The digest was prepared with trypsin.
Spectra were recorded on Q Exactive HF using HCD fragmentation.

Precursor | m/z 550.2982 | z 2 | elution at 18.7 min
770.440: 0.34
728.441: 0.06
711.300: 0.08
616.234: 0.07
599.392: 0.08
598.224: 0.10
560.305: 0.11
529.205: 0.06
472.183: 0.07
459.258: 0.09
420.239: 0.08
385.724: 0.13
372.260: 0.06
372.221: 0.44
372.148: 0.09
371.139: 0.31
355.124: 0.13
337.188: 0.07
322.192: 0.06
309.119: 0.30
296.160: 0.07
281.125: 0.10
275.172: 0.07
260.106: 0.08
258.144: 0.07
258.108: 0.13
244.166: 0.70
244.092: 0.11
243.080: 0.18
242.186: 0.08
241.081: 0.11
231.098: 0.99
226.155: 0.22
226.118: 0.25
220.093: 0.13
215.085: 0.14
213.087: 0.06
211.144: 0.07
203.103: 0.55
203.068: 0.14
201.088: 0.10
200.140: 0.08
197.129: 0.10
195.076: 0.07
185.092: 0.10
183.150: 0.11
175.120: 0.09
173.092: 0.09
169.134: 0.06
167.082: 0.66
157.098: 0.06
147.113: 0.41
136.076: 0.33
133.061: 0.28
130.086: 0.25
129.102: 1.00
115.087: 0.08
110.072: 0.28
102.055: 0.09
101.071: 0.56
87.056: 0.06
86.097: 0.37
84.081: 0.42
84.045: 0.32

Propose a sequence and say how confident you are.
TEVPLTSPQK
Match confidence: 99%

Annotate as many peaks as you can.
y1 +K	147.113
y2 +Q	275.172
y3 +P	372.221
y4 +S	459.258
y5 +T	560.305
y7 +PL	770.440
y7^2	385.724
b2 +TE	231.098
y1-H2O	129.102
y1-NH3	130.086
y2-NH3	258.144
b2-H2O	213.087
a2	203.103
E-H2O immonium	84.045
K-NH3 immonium	84.081
L/I immonium	86.097
Q immonium	101.071
E immonium	102.055

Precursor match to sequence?
The mass error is -9.3 ppm, as the calculated m/z is 550.3033.

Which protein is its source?
MD-2-related lipid-recognition domain-containing protein (GM2A, A0ABI7ZVF6), residues 72 to 81.

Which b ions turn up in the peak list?
b2.